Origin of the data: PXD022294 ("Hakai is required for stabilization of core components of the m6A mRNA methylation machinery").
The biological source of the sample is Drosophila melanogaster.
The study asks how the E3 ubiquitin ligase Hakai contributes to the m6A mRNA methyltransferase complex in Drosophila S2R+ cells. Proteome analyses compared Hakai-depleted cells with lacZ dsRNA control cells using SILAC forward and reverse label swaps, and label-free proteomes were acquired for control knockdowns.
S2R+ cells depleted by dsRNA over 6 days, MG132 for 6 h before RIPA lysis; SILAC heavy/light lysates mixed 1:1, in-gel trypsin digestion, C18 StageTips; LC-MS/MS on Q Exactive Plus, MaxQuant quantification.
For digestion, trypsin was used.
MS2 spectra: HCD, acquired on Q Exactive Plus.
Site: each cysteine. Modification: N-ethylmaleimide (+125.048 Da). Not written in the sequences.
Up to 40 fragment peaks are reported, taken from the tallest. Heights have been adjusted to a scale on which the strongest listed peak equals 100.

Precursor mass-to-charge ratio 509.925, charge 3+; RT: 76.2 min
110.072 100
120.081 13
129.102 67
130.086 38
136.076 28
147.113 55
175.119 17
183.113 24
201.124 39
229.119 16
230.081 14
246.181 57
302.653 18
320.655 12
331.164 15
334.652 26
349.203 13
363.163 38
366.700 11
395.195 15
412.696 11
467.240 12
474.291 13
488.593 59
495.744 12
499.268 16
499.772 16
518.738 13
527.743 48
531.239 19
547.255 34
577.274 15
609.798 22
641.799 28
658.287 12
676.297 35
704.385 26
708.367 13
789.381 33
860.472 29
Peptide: HM(ox)FVHGVTEVEVK (0.99)
Modifications: oxidation on M2
Calculated monoisotopic mass: 1526.7551 Da
Bonds covered: 8 of 12
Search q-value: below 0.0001
Protein match: Kinesin-like protein (pav, Q8SXT9)
Protein positions: 271-283
Protein's organism: Drosophila melanogaster
Observed mass: 1526.753 Da
Stretches of unproven order: H1-V4, T8-E9
Annotated peaks: 147.113 y1; 246.181 y2; 474.291 y4; 704.385 y6; 860.472 y8; 499.268 y9++; 531.239 b4; 334.652 b5++; 363.163 b6++; 412.696 b7++; 527.743 b9++; 577.274 b10++; 641.799 b11++; 129.102 y1-H2O; 130.086 y1-NH3; 467.240 b4-CH4SO; 518.738 b9-H2O++; 488.593 p-CH4SO+++; 183.113 internal-VT-H2O; 201.124 internal-VT; 229.119 internal-EV; 110.072 Imm-H; 120.081 Imm-F; 499.772 y9++ isotope